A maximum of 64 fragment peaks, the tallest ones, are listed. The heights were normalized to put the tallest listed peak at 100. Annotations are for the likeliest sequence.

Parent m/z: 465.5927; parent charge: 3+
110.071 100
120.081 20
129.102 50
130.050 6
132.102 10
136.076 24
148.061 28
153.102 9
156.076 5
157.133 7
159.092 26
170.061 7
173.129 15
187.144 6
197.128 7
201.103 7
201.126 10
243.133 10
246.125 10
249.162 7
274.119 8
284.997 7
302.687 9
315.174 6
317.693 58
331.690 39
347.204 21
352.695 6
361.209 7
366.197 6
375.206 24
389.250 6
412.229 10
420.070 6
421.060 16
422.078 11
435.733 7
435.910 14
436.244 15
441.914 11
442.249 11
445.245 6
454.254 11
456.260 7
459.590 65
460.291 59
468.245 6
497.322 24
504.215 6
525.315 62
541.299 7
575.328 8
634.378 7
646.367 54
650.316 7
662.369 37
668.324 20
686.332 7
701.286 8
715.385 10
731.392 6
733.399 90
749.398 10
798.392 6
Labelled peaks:
347.204 → y3 +TRA
460.291 → y4 +L
646.367 → y5 +W
733.399 → y6 +S
435.733 → y7++ +H
412.229 → b4
525.315 → b5 +I
662.369 → b6 +H
331.690 → b6++
749.398 → b7 +S
375.206 → b7++
468.245 → b8++ +W
315.174 → y5-NH3++
715.385 → y6-H2O
731.392 → b7-H2O
366.197 → b7-H2O++
497.322 → a5
634.378 → a6
459.590 → parent-H2O+++
246.125 → int SW-CO
274.119 → int SW
110.071 → imm H
159.092 → imm W
Leading candidate: SPRAIHSWLTRA
Estimated confidence: 0.99
Other possibilities: none close
Modified residues: none | Monoisotopic mass: 1393.7579 Da | Precursor mass error: -1.1 ppm | Matched intensity: 58% | Protein: Proteasome subunit beta type-4 (PSMB4, P28070) | Location: 129-140 | Observed mass: 1393.756 Da | Stretches of unproven order: S1-A4, T10-A12

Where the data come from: Species in the dataset: Escherichia coli and Homo sapiens. The sample: strain: A549; material: cells. The experiment did not involve protease digestion of the sample. Peptides were fragmented with HCD and the spectra were recorded on Orbitrap Exploris 480.